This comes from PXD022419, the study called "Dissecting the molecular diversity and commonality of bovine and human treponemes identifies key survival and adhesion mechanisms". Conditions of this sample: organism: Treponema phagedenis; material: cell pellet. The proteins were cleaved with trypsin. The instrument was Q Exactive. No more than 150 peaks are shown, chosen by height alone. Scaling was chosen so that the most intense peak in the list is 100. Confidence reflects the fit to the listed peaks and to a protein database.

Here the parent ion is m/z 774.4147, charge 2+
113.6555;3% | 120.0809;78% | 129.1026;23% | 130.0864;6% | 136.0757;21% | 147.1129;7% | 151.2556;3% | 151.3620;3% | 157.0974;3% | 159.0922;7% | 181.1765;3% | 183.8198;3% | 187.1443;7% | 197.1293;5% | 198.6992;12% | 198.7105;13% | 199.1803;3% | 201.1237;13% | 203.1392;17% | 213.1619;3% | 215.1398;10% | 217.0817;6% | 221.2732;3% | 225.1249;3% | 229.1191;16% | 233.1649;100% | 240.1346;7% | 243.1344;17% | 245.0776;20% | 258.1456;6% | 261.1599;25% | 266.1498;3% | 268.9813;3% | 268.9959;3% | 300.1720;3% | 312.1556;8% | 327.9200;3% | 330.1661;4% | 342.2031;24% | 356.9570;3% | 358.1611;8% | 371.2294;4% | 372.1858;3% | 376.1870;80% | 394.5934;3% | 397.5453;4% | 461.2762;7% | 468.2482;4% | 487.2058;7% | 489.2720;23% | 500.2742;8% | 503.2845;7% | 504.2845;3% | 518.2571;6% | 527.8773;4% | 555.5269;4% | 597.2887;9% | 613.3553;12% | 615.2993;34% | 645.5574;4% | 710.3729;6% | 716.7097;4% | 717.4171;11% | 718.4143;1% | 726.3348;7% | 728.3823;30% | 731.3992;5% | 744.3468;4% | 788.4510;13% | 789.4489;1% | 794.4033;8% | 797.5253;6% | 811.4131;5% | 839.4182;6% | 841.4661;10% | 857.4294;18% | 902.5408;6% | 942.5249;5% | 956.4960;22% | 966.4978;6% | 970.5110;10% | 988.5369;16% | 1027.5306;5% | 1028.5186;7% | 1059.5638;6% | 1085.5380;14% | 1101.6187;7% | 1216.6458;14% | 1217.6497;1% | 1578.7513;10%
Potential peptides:
1. FIDLLEKELDELA (99%)
PTMs: none
Molecular formula: C71H114N14O24
Explained intensity: 43%
Bond coverage: 8 of 12
From protein: Phospho-sugar mutase (pgcA, A0A0B7H150)
Position in protein: 573-585
Order taken from the database: F1-I2, L5-E6, K7-E8, L12-A13
Explained peaks: 203.14 (y2+), 1059.56 (y9+), 261.16 (b2+), 376.19 (b3+), 489.27 (b4+), 731.40 (b6+), 988.54 (b8+), 1101.62 (b9+), 1216.65 (b10+), 233.16 (a2+), 461.28 (a4+), 342.20 (internal-IDL), 358.16 (internal-ELD), 371.23 (internal-LEK), 487.21 (internal-ELDE), 500.27 (internal-LEKE), 120.08 (imm. F), 1217.65 (b10+ isotope)
Likely interfering peptide: ESLEWLATIGADLK, 2+, precursor 773.42. Ions: 147.11 (y1+), 217.08 (b2+), 330.17 (b3+), 503.28 (y5+), 717.42 (y7+), 788.45 (y8+)